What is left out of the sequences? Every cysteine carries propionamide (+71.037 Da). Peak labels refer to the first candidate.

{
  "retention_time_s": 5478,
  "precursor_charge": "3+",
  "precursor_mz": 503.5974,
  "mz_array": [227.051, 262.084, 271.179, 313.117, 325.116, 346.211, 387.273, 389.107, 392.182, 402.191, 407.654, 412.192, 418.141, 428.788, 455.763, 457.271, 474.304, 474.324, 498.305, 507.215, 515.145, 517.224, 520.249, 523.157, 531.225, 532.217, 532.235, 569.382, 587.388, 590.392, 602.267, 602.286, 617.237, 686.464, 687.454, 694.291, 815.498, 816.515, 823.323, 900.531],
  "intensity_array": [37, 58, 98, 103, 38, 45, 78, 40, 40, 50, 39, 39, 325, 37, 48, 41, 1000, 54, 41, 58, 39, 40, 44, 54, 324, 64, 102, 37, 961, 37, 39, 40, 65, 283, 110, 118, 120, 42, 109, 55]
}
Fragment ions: y3 387.27 | y4 474.30 | y5 587.39 | y6 686.46 | y7 815.50 | b3 418.14 | b4 531.23 | b5 694.29 | b6 823.32 | y2-17 271.18 | y5-18 569.38 | a2 262.08 | int(YEV) 392.18
Interpretation: DCQIYEVLSVIR - 0.99
PTMs: only the fixed ones; Formula: C66H109N17O21S; Precursor error: -0.1 ppm; Matched intensity: 72%; Bonds covered: 7 of 11; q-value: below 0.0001; Protein: Dihydropyrimidinase-related protein 2 (DPYSL2, Q16555); Position in protein: 178-189; Taxon: Homo sapiens; Neutral mass: 1507.770 Da; Specificity: one end was not made by the enzyme; Stretches of unproven order: D1-Q3, V10-R12

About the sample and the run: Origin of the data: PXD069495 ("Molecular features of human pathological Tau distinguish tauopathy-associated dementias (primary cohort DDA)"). The sample was obtained from Homo sapiens. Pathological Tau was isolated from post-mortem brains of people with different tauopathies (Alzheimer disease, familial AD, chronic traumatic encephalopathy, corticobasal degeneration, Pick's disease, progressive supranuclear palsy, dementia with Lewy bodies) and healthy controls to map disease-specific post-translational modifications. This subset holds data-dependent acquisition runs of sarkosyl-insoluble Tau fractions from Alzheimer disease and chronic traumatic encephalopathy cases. Sample details: material: cerebral cortex; clinical group: chronic traumatic encephalopathy; extract: sarkosyl-insoluble fraction. Enzymatic digestion was performed using trypsin. Acquired on timsTOF Pro.